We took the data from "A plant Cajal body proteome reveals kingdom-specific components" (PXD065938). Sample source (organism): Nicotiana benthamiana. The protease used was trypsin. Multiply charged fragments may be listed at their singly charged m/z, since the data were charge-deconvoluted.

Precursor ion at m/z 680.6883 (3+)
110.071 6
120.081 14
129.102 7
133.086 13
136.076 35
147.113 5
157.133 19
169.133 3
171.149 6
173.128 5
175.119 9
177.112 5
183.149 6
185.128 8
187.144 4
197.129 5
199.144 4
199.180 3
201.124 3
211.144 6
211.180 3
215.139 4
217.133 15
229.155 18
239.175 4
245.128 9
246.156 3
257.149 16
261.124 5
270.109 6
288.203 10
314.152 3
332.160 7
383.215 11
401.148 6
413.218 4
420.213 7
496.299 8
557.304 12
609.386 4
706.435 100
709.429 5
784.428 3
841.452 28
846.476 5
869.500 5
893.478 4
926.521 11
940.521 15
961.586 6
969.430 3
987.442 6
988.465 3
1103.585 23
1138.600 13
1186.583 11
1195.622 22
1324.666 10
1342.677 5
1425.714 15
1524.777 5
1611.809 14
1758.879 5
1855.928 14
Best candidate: ALPFSVTEGPDGYPLIHAR
P(correct): 99%
Mods: none; Chemical formula: C94H142N24O27; Calculated monoisotopic mass: 2039.0476 Da; Precursor error: -2.2 ppm; Explained intensity: 61%; Cleavages seen: 16 of 18; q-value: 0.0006; Order not shown by the fragments: A1-L2, P10-D11
Annotation: 706.435 = y6+, 136.076 = Imm-Y, 1195.622 = y11+, 157.133 = a2+, 217.133 = internal PF-CO, 1425.714 = y13+, 120.081 = Imm-F, 1855.928 = y17+, 1611.809 = y15+, 1138.600 = y10+, 926.521 = y8+, 383.215 = y3+, 1324.666 = y12+, 245.128 = internal PF, 175.119 = y1+, 496.299 = y4+, 185.128 = b2+, 332.160 = internal PFS, 211.144 = internal LP, 183.149 = internal LP-CO, 110.071 = Imm-H, 270.109 = internal GPD, 1758.879 = y16+, 261.124 = internal YP, 1524.777 = y14+, 869.500 = y7+, 173.128 = internal VT-CO, 609.386 = y5+, 201.124 = internal VT, 314.152 = internal PFS-H2O, 246.156 = y2+